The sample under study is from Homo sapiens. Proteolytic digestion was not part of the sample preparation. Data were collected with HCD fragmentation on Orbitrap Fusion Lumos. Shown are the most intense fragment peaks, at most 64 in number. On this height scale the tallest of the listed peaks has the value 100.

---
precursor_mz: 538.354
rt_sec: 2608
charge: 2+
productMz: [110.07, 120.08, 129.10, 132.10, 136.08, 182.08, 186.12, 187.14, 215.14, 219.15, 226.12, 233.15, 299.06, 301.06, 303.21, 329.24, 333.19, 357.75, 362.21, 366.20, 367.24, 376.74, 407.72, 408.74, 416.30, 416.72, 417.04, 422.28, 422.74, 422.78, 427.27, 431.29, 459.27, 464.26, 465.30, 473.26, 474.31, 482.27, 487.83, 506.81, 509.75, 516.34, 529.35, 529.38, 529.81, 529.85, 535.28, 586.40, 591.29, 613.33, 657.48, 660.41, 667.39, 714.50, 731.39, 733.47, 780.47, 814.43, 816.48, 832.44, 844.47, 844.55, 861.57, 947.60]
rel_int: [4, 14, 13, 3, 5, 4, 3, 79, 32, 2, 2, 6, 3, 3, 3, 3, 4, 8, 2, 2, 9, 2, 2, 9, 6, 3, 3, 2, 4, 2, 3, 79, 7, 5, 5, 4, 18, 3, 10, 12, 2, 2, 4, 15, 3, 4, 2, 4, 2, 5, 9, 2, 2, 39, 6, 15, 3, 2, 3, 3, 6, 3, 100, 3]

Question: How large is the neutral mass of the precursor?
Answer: The calculation (m/z − 1.00728) × 2 returns 1074.693 Da.

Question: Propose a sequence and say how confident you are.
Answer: TIFGKIIRK
Certainty: confident, 99%
Alternatives: none

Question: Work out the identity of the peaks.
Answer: 303.21 y2 +RK, 416.30 y3 +I, 529.38 y4 +I, 657.48 y5 +K, 329.24 y5²⁺, 714.50 y6 +G, 357.75 y6²⁺, 861.57 y7 +F, 431.29 y7²⁺, 487.83 y8²⁺ +I, 215.14 b2 +TI, 362.21 b3 +F, 660.41 b6 +GKI, 465.30 b8²⁺ +IR, 129.10 y1-H2O, 844.55 y7-NH3, 422.78 y7-NH3²⁺, 187.14 a2, 529.35 parent-H2O²⁺, 186.12 int GK, 333.19 int FGK, 120.08 imm(F), 529.85 parent-H2O²⁺ isotope